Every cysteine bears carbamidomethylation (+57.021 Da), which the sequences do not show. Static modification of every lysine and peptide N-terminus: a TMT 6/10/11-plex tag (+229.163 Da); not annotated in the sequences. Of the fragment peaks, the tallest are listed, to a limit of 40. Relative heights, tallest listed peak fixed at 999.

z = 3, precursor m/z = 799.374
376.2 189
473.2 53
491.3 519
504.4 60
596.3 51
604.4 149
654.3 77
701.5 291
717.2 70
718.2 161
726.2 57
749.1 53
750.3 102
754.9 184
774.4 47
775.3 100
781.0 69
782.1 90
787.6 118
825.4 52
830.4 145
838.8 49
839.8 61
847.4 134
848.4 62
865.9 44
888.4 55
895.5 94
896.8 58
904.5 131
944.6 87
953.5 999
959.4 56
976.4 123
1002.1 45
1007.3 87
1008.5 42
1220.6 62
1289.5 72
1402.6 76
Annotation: 376.2 is y1, 473.2 is y2-H2O, 491.3 is y2, 604.4 is y3, 654.3 is b9++, 718.2 is y4, 726.2 is b11-H3PO4++, 775.3 is b11++, 825.4 is b5, 830.4 is y5-NH3, 839.8 is b12++, 847.4 is y5, 848.4 is y5 iso1, 896.8 is b13++, 904.5 is b14-H3PO4++, 944.6 is b14-H2O++, 953.5 is b14++, 976.4 is y6 or y14++, 1002.1 is b15-H2O++, 1007.3 is b7-H3PO4, 1008.5 is b7-H3PO4 iso1, 1220.6 is b8, 1289.5 is b9-H2O, 1402.6 is b10-H2O
Top candidate: DTYDTS(ph)IDSLEENLDK [favoured] or DTYDT(ph)SIDSLEENLDK [outside chance] or DTYDTSIDS(ph)LEENLDK [outside chance] or DT(ph)YDTSIDSLEENLDK [outside chance]
The peaks do not settle the modification site.
Protein: Isoform 3 of Ligand-dependent corepressor (LCOR, Q96JN0-3)
Position in protein: 787-802
Organism: Homo sapiens

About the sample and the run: Sample source (organism): Homo sapiens. Recorded for this sample: strain: HEK293T; material: cells; extract: phosphopeptide enrichment (Fe-NTA); fraction: 2. Proteins were subjected to digestion with trypsin. Spectra were acquired by CID fragmentation; the instrument was Orbitrap Fusion Lumos. Fragment tolerance: 0.5 m/z.